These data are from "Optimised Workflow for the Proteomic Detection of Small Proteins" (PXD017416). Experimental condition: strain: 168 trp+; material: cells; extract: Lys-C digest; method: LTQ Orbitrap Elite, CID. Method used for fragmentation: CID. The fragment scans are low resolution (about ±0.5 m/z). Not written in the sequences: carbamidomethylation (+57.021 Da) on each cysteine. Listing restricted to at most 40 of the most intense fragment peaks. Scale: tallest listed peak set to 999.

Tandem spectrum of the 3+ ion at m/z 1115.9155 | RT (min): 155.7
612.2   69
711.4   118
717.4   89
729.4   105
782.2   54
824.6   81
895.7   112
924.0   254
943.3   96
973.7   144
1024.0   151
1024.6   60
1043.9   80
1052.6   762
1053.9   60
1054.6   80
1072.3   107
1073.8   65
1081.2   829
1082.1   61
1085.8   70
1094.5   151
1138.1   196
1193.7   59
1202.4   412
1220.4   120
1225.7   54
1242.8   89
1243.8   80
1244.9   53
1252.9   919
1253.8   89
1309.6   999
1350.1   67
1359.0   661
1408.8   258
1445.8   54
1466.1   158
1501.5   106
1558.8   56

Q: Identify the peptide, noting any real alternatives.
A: ETNADVVITEIGGTVGDIESLPFLEAIRQMK
Confidence: 99%

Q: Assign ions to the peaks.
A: b6-H2O = 612.2, b7-H2O = 711.4, y12^2+ = 717.4, b7 or y6-NH3 = 729.4, y15^2+ = 895.7, y16^2+ = 924.0, b9 = 943.3, y17^2+ = 973.7, y18^2+ = 1024.0, y19^2+ = 1052.6, b10-H2O = 1054.6, y20^2+ = 1081.2, y21^2+ = 1138.1, y22^2+ = 1202.4, b12-NH3 = 1225.7, b12 = 1242.8, b12 M+1 = 1243.8, y23^2+ = 1252.9, y24^2+ = 1309.6, y25^2+ = 1359.0, y27^2+ = 1466.1, y28^2+ = 1501.5, y29^2+ = 1558.8

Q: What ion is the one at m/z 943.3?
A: Ion: b9. m/z: 943.3. Corresponds to the first 9 residues (ETNADVVIT), charge 1+.

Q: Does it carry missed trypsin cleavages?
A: Count: 1. Location: after R28.

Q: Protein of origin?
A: CTP synthase (pyrG, P13242), residues 132 to 162.

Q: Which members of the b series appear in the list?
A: b9 and b12.